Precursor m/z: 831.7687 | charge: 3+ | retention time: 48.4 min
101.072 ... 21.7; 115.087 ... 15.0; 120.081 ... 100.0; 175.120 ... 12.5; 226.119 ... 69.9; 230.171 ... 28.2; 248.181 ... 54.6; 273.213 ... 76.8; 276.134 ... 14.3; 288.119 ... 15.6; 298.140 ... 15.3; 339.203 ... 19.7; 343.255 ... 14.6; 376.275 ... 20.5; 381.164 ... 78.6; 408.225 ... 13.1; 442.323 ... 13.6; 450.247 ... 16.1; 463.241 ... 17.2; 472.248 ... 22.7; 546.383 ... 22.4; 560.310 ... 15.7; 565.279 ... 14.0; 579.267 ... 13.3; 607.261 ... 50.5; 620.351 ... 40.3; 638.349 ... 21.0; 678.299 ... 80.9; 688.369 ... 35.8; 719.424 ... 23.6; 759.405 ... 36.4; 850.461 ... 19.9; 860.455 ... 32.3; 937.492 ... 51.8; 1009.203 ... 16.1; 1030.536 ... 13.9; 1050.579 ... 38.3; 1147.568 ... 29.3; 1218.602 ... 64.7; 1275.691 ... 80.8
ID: [TMT6plex]-MQAQATTEGAPQLSMVGLFQR
Probability: 99%
PTMs: a TMT 6/10/11-plex tag on the N-terminus
Explained intensity: 60%
Bond coverage: 13 of 20
Precursor neutral mass: 2492.284 Da
Order taken from the database: M1-A3, T7-G9, P11-Q12, G17-L18, F19-Q20
Fragment annotation: F immonium 120.08, y11 1275.69, int(PQ) 226.12, b10 1218.60, y8 937.49, y5 620.35, y9 1050.58, b5 759.41, b4 688.37, b6 860.46, b9 1147.57, cleaved tag 230.17, y6 719.42, b2-NH3 472.25, Q immonium 101.07, y11^2 638.35, y7 850.46, int(PQL) 339.20, y3 450.25, b3 560.31, int(TEG) 288.12, int(FQ) 276.13, y1 175.12

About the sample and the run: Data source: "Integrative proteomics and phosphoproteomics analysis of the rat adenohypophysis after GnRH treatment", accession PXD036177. The specimen is from Rattus norvegicus. Adenohypophysis lysed in 8 M urea, reduced, alkylated, trypsin digested, TMT labelled, high-pH reverse-phase fractionated, IMAC phosphopeptide enrichment; EASY-nLC 1200 nanoLC coupled to Q Exactive HF-X, DDA, MaxQuant. Sample details: material: adenohypophysis; multiplexed conditions: negative control and GnRH (gonadorelin) treated. For digestion, trypsin was used. How were the ions fragmented? By HCD.